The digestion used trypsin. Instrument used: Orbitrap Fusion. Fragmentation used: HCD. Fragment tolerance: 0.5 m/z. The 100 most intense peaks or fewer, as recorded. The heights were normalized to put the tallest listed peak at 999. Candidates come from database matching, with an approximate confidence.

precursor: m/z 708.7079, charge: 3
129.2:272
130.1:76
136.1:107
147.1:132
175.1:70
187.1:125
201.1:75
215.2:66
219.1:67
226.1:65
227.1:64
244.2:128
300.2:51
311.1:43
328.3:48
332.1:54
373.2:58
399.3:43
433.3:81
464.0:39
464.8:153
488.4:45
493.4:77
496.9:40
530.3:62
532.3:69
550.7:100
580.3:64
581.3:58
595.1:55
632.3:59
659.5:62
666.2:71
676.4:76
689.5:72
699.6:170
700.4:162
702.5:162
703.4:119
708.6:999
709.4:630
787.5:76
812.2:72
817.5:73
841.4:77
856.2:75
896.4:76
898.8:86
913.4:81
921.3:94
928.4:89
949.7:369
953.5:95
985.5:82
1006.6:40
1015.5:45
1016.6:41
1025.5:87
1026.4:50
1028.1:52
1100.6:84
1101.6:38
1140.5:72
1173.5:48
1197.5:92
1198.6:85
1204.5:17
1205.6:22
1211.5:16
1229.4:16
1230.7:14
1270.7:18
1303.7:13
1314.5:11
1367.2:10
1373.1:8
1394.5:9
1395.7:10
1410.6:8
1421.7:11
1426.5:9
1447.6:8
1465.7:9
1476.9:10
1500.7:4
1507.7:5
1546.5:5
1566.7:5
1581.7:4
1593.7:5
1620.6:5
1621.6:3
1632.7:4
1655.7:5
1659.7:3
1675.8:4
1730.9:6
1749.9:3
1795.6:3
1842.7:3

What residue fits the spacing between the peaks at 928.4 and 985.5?
For a gap of 57.1, the match is glycine (G), with residue mass 57.0.

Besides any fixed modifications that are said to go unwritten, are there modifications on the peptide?
No, none to report.

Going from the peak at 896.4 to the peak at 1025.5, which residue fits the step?
The residue mass of glutamate (E) is 129.0, which matches the gap of 129.1.

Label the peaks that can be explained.
147.1 y1, 332.1 y3, 433.3 y4, 532.3 y5, 702.5 y7, 928.4 y9, 464.8 y9++, 985.5 y10, 493.4 y10++, 898.8 y16++, 666.2 y18+++, 632.3 b6, 896.4 b8, 1025.5 b9, 1211.5 y12-NH3, 311.1 b4-H2O, 129.2 b2 or y1-H2O, 550.7 y11++ or y15+++, 136.1 imm(Y), 1026.4 b9 isotope

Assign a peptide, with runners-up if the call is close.
AGVTFRYTENGPEGLVTGKK
P(correct): 0.99
Lower-ranked matches: none in contention

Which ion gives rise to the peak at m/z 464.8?
The ion observed at m/z 464.8 is y9++. It represents the last 9 residues (PEGLVTGKK), charge 2+.

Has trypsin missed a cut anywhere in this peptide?
The count is 2, after R6 and K19.

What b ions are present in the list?
b6, b8 and b9.